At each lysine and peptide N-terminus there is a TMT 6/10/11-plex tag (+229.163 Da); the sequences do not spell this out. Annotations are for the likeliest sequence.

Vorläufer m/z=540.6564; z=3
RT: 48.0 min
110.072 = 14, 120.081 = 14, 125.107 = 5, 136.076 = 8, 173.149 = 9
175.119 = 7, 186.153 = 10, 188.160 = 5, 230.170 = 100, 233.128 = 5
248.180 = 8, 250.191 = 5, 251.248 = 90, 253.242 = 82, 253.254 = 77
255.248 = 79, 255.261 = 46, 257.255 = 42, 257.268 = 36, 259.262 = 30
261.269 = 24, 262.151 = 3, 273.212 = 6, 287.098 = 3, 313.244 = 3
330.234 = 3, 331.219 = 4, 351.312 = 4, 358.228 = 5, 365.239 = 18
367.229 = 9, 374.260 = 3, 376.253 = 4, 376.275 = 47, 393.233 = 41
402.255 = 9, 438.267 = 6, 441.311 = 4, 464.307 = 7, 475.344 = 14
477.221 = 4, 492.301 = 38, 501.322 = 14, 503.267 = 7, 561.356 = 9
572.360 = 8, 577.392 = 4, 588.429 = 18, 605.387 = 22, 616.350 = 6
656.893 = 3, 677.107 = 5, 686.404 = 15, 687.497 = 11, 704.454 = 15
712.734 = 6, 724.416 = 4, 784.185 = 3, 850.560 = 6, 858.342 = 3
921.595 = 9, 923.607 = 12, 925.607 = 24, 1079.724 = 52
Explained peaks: 376.275 y1 +K, 561.356 y4 +GGA, 724.416 y5 +Y, 331.219 b1 +T, 402.255 b2 +A, 501.322 b3 +V, 572.360 b4 +A, 686.404 b5 +N, 374.260 a2, 136.076 Imm-Y, 230.170 cleaved tag
Assignment: TAVANIPYGGAK 90%
Mods: only the fixed ones; Chemical formula: C68[13C]8H124N16[15N]2O20; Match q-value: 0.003; Protein: Glutamate dehydrogenase (KIW84_032986, A0A9D4XVG4); Protein's organism: Pisum sativum; Order not shown by the fragments: I6-P7, G9-A11

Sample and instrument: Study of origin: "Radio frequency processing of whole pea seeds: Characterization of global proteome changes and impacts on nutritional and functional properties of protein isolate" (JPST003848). The sample was sourced from Lathyrus oleraceus subsp. oleraceus. The sample: material: seed protein isolate. enzyme=trypsin. Acquisition instrument: Q Exactive.